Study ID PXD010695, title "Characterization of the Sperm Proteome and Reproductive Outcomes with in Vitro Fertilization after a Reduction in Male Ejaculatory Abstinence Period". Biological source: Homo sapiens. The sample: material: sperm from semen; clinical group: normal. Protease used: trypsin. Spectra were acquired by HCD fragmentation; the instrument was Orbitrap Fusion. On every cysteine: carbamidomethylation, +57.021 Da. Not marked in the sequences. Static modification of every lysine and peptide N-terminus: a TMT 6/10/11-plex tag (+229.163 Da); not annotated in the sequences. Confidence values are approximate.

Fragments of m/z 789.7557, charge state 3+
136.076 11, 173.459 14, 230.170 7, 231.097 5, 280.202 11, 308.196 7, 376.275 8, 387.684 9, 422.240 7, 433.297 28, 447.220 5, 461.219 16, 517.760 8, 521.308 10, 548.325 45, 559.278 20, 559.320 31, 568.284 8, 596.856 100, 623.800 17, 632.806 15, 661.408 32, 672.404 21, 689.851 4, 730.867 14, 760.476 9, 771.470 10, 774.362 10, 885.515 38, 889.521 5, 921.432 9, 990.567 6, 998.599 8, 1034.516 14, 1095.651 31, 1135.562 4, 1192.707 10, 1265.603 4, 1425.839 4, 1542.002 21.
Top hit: EHYDFLTELTEVLN[Deamidated]GK
Certainty: almost certain, 99%
Other contenders: none
Mass error: +1.7 ppm
Matched intensity: 47%
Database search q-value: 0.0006
Species: Homo sapiens
Neutral mass: 2366.245 Da
Fragment annotation: 376.275 -> y1, 433.297 -> y2, 548.325 -> y3, 661.408 -> y4, 760.476 -> y5, 889.521 -> y6, 990.567 -> y7, 774.362 -> b4, 387.684 -> b4 2+, 921.432 -> b5, 461.219 -> b5 2+, 1034.516 -> b6, 517.760 -> b6 2+, 1135.562 -> b7, 568.284 -> b7 2+, 632.806 -> b8 2+, 559.278 -> b7-H2O 2+, 623.800 -> b8-H2O 2+, 730.867 -> b10-H2O 2+, 231.097 -> int(TE), 136.076 -> Y immonium, 230.170 -> whole tag